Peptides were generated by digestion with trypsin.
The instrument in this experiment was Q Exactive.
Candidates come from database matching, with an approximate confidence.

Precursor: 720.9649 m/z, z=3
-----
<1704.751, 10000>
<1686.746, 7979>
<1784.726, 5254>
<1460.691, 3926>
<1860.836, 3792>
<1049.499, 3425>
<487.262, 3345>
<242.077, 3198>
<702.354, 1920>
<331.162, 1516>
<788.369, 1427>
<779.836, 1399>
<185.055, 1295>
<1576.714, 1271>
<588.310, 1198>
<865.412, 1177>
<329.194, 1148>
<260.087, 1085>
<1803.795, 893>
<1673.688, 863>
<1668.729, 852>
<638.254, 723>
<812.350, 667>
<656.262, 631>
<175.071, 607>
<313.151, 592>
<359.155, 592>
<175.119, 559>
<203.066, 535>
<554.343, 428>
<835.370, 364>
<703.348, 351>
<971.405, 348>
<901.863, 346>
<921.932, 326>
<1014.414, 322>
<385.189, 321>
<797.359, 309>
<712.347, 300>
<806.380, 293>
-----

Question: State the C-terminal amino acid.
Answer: Arginine, written R.

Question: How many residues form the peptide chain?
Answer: Its length is 19 residues.

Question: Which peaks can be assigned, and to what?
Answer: 175.12 = y1+; 487.26 = y4+; 588.31 = y5+; 702.35 = y6+; 865.41 = y7+; 1049.50 = y9+; 779.84 = y13++; 1673.69 = y14+; 901.86 = y15++; 203.07 = b2+; 260.09 = b3+; 359.16 = b4+; 1460.69 = y13-H3PO4+; 1704.75 = y15-H3PO4+; 1784.73 = y15-H2O+; 1860.84 = y17-H3PO4+; 971.41 = y17-NH3++; 185.06 = b2-H2O+; 242.08 = b3-H2O+; 1014.41 = b10-H3PO4+; 175.07 = a2+; 331.16 = a4+; 313.15 = internal-NTP

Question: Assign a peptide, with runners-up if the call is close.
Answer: DSGVEDGRES(+79.97)PSYNTPSQR, probability 99%

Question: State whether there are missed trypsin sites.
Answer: The number of missed sites is 1: after R8.

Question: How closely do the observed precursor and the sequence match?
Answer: By calculation the m/z is 720.9658, which means an error of -1.3 ppm.

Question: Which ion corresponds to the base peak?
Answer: m/z 1704.751 is identified as y15-H3PO4+, representing the last 15 residues (EDGRESPSYNTPSQR), charge 1+ after loss of phosphoric acid.